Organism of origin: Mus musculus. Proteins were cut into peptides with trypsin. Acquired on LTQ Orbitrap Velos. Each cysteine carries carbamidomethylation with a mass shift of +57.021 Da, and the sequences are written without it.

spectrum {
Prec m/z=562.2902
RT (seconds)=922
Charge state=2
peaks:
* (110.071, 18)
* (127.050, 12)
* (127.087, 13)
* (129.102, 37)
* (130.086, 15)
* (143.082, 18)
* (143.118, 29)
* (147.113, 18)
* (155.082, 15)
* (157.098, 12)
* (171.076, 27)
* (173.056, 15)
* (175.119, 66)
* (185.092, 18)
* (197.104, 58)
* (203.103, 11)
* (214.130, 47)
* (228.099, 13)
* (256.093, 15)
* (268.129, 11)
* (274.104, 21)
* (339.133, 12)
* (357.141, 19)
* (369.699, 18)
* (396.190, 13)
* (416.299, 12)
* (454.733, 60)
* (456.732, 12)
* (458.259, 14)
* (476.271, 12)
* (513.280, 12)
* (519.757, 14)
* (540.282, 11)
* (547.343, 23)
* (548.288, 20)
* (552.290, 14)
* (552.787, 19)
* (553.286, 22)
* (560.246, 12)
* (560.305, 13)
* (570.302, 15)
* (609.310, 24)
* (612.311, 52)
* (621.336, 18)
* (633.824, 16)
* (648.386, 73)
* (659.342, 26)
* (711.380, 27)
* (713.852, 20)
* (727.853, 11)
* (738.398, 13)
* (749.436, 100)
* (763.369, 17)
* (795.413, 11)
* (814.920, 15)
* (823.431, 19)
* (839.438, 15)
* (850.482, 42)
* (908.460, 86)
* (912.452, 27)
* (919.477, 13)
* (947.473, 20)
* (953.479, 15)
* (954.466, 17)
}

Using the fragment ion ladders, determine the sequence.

The precursor's neutral mass is 1122.566 Da, given m/z 562.2902 and charge 2+.

From a start of water plus a proton (19.018), the y ions read from the C-terminal end:
y1 147.113: +128.095 = K
y3 416.299: +269.186 = possibly L/I + R
y4 547.343: +131.044 = M
y5 648.386: +101.043 = T
y6 749.436: +101.050 = T
y7 850.482: +101.046 = T
End of the y ladder to MH+: 273.09 = a gap, not read here

From the N-terminus, the b series, with one proton (1.007) as its origin:
b2 173.056: +172.049 = possibly D + G
b3 274.104: +101.048 = T

Putting the steps together: <gap 172.049>TTTTM<gap 269.186>K. This is not a full sequence.

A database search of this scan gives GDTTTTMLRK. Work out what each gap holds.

GD weighs 172.048, for the gap of 172.049.
LR weighs 269.185, for the gap of 269.186.
Its calculated mass is 1122.570 Da, and the precursor gives 1122.566.

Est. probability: 99%
Marked peaks: [(147.113, "y1"), (416.299, "y3"), (547.343, "y4"), (648.386, "y5"), (749.436, "y6"), (850.482, "y7"), (476.271, "y8(2+)"), (173.056, "b2"), (274.104, "b3"), (129.102, "y1-18"), (130.086, "y1-17"), (256.093, "b3-18"), (357.141, "b4-18"), (553.286, "parent-18(2+)")]